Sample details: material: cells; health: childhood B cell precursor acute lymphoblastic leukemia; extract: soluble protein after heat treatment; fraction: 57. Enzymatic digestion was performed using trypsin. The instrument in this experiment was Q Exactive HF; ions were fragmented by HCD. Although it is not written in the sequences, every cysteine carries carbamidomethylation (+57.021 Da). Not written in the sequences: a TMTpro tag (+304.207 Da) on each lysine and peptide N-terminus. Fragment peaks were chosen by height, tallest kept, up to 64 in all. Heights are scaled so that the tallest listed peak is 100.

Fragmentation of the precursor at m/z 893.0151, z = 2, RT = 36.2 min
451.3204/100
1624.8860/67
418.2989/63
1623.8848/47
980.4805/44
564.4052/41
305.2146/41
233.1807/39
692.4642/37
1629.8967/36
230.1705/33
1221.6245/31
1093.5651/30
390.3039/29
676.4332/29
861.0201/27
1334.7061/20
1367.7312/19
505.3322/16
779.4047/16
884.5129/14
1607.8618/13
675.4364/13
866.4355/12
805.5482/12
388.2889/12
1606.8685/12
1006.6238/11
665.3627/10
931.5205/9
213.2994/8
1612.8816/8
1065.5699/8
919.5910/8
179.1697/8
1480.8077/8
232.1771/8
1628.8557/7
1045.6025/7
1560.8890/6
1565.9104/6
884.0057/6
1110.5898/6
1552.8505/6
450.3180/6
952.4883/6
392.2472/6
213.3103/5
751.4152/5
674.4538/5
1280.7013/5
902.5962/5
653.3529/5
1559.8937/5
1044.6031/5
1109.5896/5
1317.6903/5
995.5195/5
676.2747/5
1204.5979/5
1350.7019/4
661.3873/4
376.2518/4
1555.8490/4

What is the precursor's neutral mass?
1784.016 Da, obtained as 2 × (m/z − 1.00728).

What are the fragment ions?
- 305.21: tag ion
- 390.30: a_1
- 418.30: b_1
- 451.32: y_1
- 505.33: b_2
- 564.41: y_2
- 665.36: b_3
- 674.45: y_3-18
- 675.44: y_3-17
- 692.46: y_3
- 751.42: a_4
- 779.40: b_4
- 805.55: y_4
- 866.44: b_5
- 884.01: precursor-18^2+
- 919.59: y_5
- 952.49: a_6
- 980.48: b_6
- 1006.62: y_6
- 1065.57: a_7
- 1093.57: b_7
- 1204.60: b_8-17
- 1221.62: b_8
- 1280.70: y_8
- 1317.69: b_9-17
- 1334.71: b_9
- 1350.70: y_9-17
- 1367.73: y_9

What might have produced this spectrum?
#1 ISCNSNIQIK [0.99]